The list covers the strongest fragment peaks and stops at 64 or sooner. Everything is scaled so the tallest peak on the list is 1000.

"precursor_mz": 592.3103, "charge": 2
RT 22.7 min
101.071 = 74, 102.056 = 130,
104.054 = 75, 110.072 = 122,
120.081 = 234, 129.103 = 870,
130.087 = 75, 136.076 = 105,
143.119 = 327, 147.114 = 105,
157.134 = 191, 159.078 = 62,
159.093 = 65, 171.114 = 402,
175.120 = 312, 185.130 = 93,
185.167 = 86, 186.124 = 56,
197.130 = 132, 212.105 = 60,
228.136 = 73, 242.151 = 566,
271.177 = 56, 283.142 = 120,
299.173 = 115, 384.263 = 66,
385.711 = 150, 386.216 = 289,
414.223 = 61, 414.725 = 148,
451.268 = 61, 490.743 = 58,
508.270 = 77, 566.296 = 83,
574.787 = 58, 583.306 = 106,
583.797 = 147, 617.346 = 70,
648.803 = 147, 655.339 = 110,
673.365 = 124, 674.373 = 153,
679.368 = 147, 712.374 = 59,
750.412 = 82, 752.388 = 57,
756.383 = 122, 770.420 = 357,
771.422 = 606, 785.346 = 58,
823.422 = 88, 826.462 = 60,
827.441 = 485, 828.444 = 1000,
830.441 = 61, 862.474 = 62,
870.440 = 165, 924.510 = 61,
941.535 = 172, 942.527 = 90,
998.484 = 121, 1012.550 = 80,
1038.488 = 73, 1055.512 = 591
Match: KGQNTFFWR
ID confidence: 99%
Close rivals: none
Molecular formula: C56H78N16O13
Calculated monoisotopic mass: 1182.5934 Da
Mass error: +10.7 ppm
Share of listed intensity explained: 22%
Backbone bonds with an ion: 8 of 8
Protein: DNA helicase-like protein (DEACI_0032, A0A8S0WR66)
Precursor neutral mass: 1182.606 Da
Residues whose order the peaks leave open: none
Peak labels:
mz,ion
175.120,y1
508.270,y3
655.339,y4
756.383,y5
870.440,y6
998.484,y7
1055.512,y8
186.124,b2
823.422,b7
490.743,y7-H2O++
1038.488,y8-NH3
583.306,prec-H2O++
583.797,prec-NH3++
101.071,immonium Q
120.081,immonium F
159.093,immonium W
Another precursor seems to contribute: GLALGPGGAELAR/2 at m/z 591.34, with b2 171.114, b3 242.151, y7 673.365, y8 770.420, y9 827.441

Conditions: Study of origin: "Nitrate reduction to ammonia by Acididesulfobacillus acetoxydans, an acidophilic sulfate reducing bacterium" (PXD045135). Sample organism: Acididesulfobacillus acetoxydans. The sample: strain: DSM 29876; material: cells; medium: anoxic basal medium with glycerol and yeast extract; time: mid-exponential phase; treatment: sulfate as electron acceptor (20 mM sulfate). Enzyme: trypsin. Peptides were fragmented with HCD and the spectra were recorded on Orbitrap Exploris 480.